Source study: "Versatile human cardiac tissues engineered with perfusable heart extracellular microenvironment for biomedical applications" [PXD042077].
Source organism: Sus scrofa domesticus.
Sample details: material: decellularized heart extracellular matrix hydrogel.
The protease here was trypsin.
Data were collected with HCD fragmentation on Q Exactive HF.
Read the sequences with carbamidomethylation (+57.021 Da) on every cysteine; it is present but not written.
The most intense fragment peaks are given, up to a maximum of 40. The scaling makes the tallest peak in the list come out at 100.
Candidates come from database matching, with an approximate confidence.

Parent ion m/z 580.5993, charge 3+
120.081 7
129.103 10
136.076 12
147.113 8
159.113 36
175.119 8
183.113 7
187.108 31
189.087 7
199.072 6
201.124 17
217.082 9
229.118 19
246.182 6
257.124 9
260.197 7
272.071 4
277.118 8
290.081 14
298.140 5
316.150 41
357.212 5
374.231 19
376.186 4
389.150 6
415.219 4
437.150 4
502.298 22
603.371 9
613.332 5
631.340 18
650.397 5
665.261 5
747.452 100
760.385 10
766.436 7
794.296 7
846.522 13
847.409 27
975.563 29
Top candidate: VEFECEVSEEGAQVK, 0.99
Molecular formula: C73H114N18O29S
Theoretical neutral mass: 1738.7720 Da
Precursor error: +2.3 ppm
Matched intensity: 41%
Backbone bonds with an ion: 10 of 14
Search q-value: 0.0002
Annotated peaks: 120.081: imm. F, 129.103: y1-H2O, 147.113: y1, 201.124: a2, 229.118: b2, 246.182: y2, 257.124: internal-GAQ, 298.140: internal-EVS-H2O, 316.150: internal-EVS, 357.212: y3-NH3, 376.186: b3, 389.150: internal-CEV, 437.150: internal-FEC, 502.298: y5, 613.332: y6-H2O, 631.340: y6, 665.261: b5, 760.385: y7, 794.296: b6, 847.409: y8